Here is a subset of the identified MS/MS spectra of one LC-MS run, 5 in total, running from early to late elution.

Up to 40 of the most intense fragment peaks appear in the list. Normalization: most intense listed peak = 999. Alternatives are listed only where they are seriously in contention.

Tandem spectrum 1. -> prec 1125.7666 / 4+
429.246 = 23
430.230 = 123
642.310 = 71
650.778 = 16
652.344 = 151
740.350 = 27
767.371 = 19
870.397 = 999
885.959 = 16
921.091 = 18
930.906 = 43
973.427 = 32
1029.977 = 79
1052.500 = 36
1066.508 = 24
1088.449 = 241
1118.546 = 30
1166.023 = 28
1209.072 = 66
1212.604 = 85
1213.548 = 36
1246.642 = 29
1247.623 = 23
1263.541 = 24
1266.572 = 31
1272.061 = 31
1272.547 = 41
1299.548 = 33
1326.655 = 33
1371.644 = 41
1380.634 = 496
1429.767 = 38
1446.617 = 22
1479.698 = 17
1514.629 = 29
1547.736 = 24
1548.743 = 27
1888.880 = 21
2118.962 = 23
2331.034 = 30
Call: DPDASKPEDWDERAKIDDPTDSKPEDWDKPEHIPDPDAK
Estimated confidence: good, 90%
Ion assignments:
429.246 = 23 = unknown
430.230 = 123 = y_4
642.310 = 71 = y_6
650.778 = 16 = unknown
652.344 = 151 = unknown
740.350 = 27 = y_19^3+
767.371 = 19 = unknown
870.397 = 999 = unknown
885.959 = 16 = unknown
921.091 = 18 = unknown
930.906 = 43 = unknown
973.427 = 32 = unknown
1029.977 = 79 = unknown
1052.500 = 36 = y_18^2+
1066.508 = 24 = unknown
1088.449 = 241 = unknown
1118.546 = 30 = y_10
1166.023 = 28 = unknown
1209.072 = 66 = y_21^2+
1212.604 = 85 = unknown
1213.548 = 36 = unknown
1246.642 = 29 = y_11
1247.623 = 23 = unknown
1263.541 = 24 = unknown
1266.572 = 31 = y_22^2+
1272.061 = 31 = unknown
1272.547 = 41 = unknown
1299.548 = 33 = unknown
1326.655 = 33 = unknown
1371.644 = 41 = y_24-H2O^2+
1380.634 = 496 = y_24^2+
1429.767 = 38 = unknown
1446.617 = 22 = unknown
1479.698 = 17 = unknown
1514.629 = 29 = unknown
1547.736 = 24 = y_13
1548.743 = 27 = y_13 iso1
1888.880 = 21 = y_16
2118.962 = 23 = unknown
2331.034 = 30 = unknown

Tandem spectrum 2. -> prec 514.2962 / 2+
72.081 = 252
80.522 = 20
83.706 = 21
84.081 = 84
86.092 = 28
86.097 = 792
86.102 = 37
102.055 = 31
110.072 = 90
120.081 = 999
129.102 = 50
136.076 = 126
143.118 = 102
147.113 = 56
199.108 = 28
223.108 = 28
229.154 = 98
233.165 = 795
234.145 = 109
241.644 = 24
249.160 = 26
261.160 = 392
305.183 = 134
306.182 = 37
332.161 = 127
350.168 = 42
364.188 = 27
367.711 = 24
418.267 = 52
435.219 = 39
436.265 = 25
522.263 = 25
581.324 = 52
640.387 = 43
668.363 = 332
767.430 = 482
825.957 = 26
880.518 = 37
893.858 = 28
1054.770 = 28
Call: FLVSYIASK
Estimated confidence: firm, 99%
Ion assignments:
72.081 = 252 = imm(V)
80.522 = 20 = unknown
83.706 = 21 = unknown
84.081 = 84 = imm(K-NH3)
86.092 = 28 = unknown
86.097 = 792 = imm(L/I)
86.102 = 37 = unknown
102.055 = 31 = unknown
110.072 = 90 = unknown
120.081 = 999 = imm(F)
129.102 = 50 = y_1-H2O
136.076 = 126 = imm(Y)
143.118 = 102 = unknown
147.113 = 56 = y_1
199.108 = 28 = unknown
223.108 = 28 = unknown
229.154 = 98 = unknown
233.165 = 795 = a_2
234.145 = 109 = y_2
241.644 = 24 = unknown
249.160 = 26 = unknown
261.160 = 392 = b_2
305.183 = 134 = y_3
306.182 = 37 = unknown
332.161 = 127 = unknown
350.168 = 42 = unknown
364.188 = 27 = internal-SYI
367.711 = 24 = unknown
418.267 = 52 = y_4
435.219 = 39 = unknown
436.265 = 25 = unknown
522.263 = 25 = unknown
581.324 = 52 = y_5
640.387 = 43 = unknown
668.363 = 332 = y_6
767.430 = 482 = y_7
825.957 = 26 = unknown
880.518 = 37 = y_8
893.858 = 28 = unknown
1054.770 = 28 = unknown

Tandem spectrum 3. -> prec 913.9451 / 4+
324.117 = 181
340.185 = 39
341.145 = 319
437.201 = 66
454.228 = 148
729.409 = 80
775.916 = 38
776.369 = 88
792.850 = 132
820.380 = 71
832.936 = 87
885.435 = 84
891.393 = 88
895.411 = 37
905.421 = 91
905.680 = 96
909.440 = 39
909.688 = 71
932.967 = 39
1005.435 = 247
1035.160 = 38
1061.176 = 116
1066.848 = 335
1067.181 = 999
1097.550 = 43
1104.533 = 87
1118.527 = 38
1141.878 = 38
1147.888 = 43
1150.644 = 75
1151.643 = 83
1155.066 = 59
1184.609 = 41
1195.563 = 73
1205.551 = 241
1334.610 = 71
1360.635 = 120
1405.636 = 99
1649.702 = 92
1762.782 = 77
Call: NPELPNAAQAQKEEQLKIDEAESLNDEELEEK via the M+1 peak
Estimated confidence: good, 90%
Ion assignments:
324.117 = 181 = b_3-NH3
340.185 = 39 = internal-PEL
341.145 = 319 = b_3
437.201 = 66 = b_4-NH3
454.228 = 148 = b_4
729.409 = 80 = unknown
775.916 = 38 = unknown
776.369 = 88 = y_6
792.850 = 132 = unknown
820.380 = 71 = unknown
832.936 = 87 = unknown
885.435 = 84 = unknown
891.393 = 88 = y_7
895.411 = 37 = unknown
905.421 = 91 = unknown
905.680 = 96 = unknown
909.440 = 39 = p-NH3^4+
909.688 = 71 = p-NH3^4+ iso1
932.967 = 39 = unknown
1005.435 = 247 = y_8
1035.160 = 38 = unknown
1061.176 = 116 = unknown
1066.848 = 335 = y_28^3+
1067.181 = 999 = y_28^3+ iso1
1097.550 = 43 = unknown
1104.533 = 87 = y_29^3+
1118.527 = 38 = y_9
1141.878 = 38 = unknown
1147.888 = 43 = unknown
1150.644 = 75 = unknown
1151.643 = 83 = unknown
1155.066 = 59 = unknown
1184.609 = 41 = unknown
1195.563 = 73 = y_20^2+
1205.551 = 241 = y_10
1334.610 = 71 = y_11
1360.635 = 120 = unknown
1405.636 = 99 = y_12
1649.702 = 92 = y_14
1762.782 = 77 = y_15

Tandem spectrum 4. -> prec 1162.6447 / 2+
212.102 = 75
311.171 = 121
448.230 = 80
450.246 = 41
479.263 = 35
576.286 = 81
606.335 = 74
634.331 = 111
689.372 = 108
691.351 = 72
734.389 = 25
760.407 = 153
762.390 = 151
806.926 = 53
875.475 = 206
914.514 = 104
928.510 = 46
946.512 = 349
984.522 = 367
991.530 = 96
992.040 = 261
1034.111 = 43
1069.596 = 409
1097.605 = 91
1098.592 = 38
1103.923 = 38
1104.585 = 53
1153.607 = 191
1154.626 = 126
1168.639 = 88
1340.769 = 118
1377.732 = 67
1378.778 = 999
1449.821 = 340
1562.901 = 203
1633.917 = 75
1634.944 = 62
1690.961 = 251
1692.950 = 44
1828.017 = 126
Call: SVPNVHGALAPLAIPSAAAAAAAAGR
Estimated confidence: good, 90%
Ion assignments:
212.102 = 75 = internal-PN
311.171 = 121 = internal-VPN
448.230 = 80 = internal-PNVH
450.246 = 41 = unknown
479.263 = 35 = b_5-H2O
576.286 = 81 = internal-PNVHGA
606.335 = 74 = a_6
634.331 = 111 = b_6
689.372 = 108 = unknown
691.351 = 72 = b_7
734.389 = 25 = unknown
760.407 = 153 = unknown
762.390 = 151 = b_8
806.926 = 53 = unknown
875.475 = 206 = b_9
914.514 = 104 = y_21^2+
928.510 = 46 = unknown
946.512 = 349 = b_10
984.522 = 367 = y_12
991.530 = 96 = unknown
992.040 = 261 = unknown
1034.111 = 43 = unknown
1069.596 = 409 = y_24^2+
1097.605 = 91 = y_13
1098.592 = 38 = unknown
1103.923 = 38 = unknown
1104.585 = 53 = unknown
1153.607 = 191 = unknown
1154.626 = 126 = unknown
1168.639 = 88 = y_14
1340.769 = 118 = b_14
1377.732 = 67 = unknown
1378.778 = 999 = y_16
1449.821 = 340 = y_17
1562.901 = 203 = y_18
1633.917 = 75 = unknown
1634.944 = 62 = unknown
1690.961 = 251 = y_20
1692.950 = 44 = unknown
1828.017 = 126 = y_21

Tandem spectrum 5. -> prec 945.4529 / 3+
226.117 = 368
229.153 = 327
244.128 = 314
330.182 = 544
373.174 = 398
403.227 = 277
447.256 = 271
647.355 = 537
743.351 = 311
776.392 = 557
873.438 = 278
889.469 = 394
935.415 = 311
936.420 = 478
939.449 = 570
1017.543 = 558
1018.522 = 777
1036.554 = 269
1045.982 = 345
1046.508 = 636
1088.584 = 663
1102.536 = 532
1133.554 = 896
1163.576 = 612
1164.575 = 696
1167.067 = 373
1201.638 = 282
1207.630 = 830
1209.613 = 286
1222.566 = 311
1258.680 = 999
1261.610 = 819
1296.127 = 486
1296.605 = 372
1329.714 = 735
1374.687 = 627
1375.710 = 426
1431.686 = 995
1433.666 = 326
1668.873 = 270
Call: DKEQELSEEDKQLQDELEMLVER via the M+1 peak
Estimated confidence: good, 90%
Ion assignments:
226.117 = 368 = b_2-H2O
229.153 = 327 = unknown
244.128 = 314 = b_2
330.182 = 544 = unknown
373.174 = 398 = b_3
403.227 = 277 = y_3
447.256 = 271 = unknown
647.355 = 537 = y_5
743.351 = 311 = b_6
776.392 = 557 = y_6
873.438 = 278 = y_14^2+
889.469 = 394 = y_7
935.415 = 311 = unknown
936.420 = 478 = unknown
939.449 = 570 = p-NH3^3+
1017.543 = 558 = unknown
1018.522 = 777 = y_8
1036.554 = 269 = unknown
1045.982 = 345 = y_17^2+
1046.508 = 636 = unknown
1088.584 = 663 = unknown
1102.536 = 532 = y_18^2+
1133.554 = 896 = y_9
1163.576 = 612 = unknown
1164.575 = 696 = unknown
1167.067 = 373 = y_19^2+
1201.638 = 282 = unknown
1207.630 = 830 = unknown
1209.613 = 286 = unknown
1222.566 = 311 = y_20-NH3^2+
1258.680 = 999 = unknown
1261.610 = 819 = y_10
1296.127 = 486 = unknown
1296.605 = 372 = unknown
1329.714 = 735 = unknown
1374.687 = 627 = y_11
1375.710 = 426 = unknown
1431.686 = 995 = unknown
1433.666 = 326 = unknown
1668.873 = 270 = unknown

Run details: The sample under study is from Homo sapiens. The sample: run type: fraction series; strain: Hep3B; material: cells; health: hepatocellular carcinoma; method: Q Exactive, data-dependent LC-MS/MS; fraction: fraction 18. Acquired with HCD fragmentation.